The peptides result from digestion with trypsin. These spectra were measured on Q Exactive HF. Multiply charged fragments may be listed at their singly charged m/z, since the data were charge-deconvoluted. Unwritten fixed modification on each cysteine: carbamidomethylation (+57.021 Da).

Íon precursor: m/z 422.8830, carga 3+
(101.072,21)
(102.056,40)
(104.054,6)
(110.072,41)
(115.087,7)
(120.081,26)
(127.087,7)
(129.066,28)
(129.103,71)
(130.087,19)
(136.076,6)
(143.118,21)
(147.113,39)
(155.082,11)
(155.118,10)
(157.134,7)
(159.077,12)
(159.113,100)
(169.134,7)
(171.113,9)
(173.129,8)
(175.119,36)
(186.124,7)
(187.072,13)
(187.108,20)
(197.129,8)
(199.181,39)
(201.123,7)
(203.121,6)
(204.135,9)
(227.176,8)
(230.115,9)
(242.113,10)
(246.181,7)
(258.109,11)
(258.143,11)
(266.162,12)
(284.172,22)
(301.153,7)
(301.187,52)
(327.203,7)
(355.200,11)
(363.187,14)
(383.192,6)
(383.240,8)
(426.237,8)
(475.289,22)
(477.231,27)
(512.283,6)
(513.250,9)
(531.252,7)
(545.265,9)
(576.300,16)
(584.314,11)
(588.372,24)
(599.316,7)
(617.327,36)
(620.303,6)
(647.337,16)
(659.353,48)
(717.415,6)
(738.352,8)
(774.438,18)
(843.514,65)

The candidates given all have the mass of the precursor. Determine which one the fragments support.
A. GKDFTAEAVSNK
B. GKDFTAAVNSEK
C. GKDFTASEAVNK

Best fit: B
b and y ions matched to peaks: 5 for A, 8 for B and 5 for C.

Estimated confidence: 99%
Ion assignments:
102.056 imm E
120.081 imm F
129.103 y1-H2O
130.087 y1-NH3
147.113 y1
186.124 b2
230.115 y4-H2O++
258.143 y2-H2O
301.153 b3
363.187 y3
477.231 y4
531.252 b5-H2O
576.300 y5
620.303 b6
647.337 y6